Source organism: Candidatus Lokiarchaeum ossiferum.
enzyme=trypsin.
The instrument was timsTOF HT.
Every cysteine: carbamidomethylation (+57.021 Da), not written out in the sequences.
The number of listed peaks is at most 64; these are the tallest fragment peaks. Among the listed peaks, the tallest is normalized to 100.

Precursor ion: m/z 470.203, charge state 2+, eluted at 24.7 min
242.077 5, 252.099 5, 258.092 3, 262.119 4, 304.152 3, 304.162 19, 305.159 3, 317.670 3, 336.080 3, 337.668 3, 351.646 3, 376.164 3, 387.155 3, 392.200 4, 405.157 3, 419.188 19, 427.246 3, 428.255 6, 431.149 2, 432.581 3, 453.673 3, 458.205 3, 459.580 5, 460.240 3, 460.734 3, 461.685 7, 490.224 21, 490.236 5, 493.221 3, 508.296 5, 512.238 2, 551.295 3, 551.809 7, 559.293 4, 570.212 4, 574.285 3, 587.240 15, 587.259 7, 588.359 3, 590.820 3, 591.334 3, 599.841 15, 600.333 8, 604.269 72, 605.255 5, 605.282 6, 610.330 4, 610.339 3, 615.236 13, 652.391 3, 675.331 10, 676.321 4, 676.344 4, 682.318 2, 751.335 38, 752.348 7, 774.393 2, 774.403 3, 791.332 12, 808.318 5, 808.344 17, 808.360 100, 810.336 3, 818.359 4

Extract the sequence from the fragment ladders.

The precursor is at m/z 470.203, its charge is 2+, and its neutral mass is 938.391 Da.

y series from the C-terminal end, starting value H2O + H+ (19.018):
y2 304.162: +285.144 = a gap that may be E + R, or V + W (this step gives no order)
y3 419.188: +115.026 = D
y4 490.224: +71.036 = A
y5 604.269: +114.045 = N
y6 751.335: +147.066 = F
y7 808.360: +57.025 = G
Subtract the last y ion from the whole peptide (MH+): 131.04 = M

What the steps support is MGFNAD[gap 285.144]; they leave the rest open.

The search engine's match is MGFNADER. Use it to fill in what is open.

Gap 285.144 -> ER (285.144)
Whole peptide: calculated 938.392 Da, measured 938.391.

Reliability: very strong, 99%
Labelled peaks:
262.119  internal FN
304.162  y2
419.188  y3
461.685  p-NH3++
490.224  y4
587.240  y5-NH3
604.269  y5
751.335  y6
791.332  y7-NH3
808.360  y7